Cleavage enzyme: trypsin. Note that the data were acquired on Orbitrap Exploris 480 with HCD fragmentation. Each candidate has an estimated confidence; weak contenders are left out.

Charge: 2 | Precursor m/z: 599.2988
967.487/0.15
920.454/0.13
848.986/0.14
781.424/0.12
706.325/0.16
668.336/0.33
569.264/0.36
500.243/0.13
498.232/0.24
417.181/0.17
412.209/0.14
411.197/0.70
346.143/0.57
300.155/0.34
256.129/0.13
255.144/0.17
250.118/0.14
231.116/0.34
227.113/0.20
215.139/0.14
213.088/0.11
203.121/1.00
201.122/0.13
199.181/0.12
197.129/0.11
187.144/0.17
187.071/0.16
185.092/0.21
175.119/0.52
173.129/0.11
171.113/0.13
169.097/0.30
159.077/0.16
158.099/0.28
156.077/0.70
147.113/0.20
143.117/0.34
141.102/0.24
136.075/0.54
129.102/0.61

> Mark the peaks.
int(VA-CO) 143.117 | y1 156.077 | int(AS) 159.077 | int(VA) 171.113 | int(SP) 185.092 | int(DA) 187.071 | a2 203.121 | y2 227.113 | b2 231.116 | int(ASP) 256.129 | int(DAL) 300.155 | b3 346.143 | y4 411.197 | b4 417.181 | y5 498.232 | y6 569.264 | y7 668.336 | y8 781.424 | y10 967.487

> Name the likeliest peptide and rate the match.
MVDALVASPSAH 0.99

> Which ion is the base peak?
Peak m/z 203.121 -> a2: the first 2 residues (MV), charge 1+, minus CO.

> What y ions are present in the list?
y1, y2, y4, y5, y6, y7, y8 and y10.

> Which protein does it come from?
UDP-N-acetylmuramoyl-tripeptide--D-alanyl-D-alanine ligase (murF, Q1LIM2), residues 455 to 466.

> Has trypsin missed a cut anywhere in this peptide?
None were missed.